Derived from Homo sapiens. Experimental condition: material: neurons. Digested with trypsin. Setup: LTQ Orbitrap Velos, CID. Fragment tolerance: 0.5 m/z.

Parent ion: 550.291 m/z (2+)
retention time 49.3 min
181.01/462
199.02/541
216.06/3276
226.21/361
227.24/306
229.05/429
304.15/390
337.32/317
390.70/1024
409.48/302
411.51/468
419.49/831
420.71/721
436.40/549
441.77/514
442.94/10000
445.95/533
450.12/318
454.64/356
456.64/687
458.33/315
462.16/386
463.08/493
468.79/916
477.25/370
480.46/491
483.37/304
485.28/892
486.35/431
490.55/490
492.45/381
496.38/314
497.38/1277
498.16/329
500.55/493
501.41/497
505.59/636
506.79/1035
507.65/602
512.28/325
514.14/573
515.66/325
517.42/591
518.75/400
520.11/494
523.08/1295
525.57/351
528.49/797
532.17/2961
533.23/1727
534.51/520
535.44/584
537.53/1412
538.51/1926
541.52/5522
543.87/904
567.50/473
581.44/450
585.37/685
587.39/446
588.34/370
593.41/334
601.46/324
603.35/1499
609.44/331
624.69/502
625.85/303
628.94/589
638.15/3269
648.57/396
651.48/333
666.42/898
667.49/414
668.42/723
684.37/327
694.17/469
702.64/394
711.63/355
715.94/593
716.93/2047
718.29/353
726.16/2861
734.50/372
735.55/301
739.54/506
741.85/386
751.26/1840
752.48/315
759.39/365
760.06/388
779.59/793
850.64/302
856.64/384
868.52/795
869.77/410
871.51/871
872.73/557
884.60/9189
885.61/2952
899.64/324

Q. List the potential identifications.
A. SQPALALDER (99%)

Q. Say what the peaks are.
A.
y8++ 442.94
y8 884.60
prec-H2O++ 541.52
b2 216.06
y4 532.17
y8 13C 885.61
y5 603.35
b5 497.38
y9++ 506.79
y3 419.49
y5-H2O 585.37
y2 304.15

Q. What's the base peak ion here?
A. It is y8++ at m/z 442.94: the last 8 residues (PALALDER), charge 2+.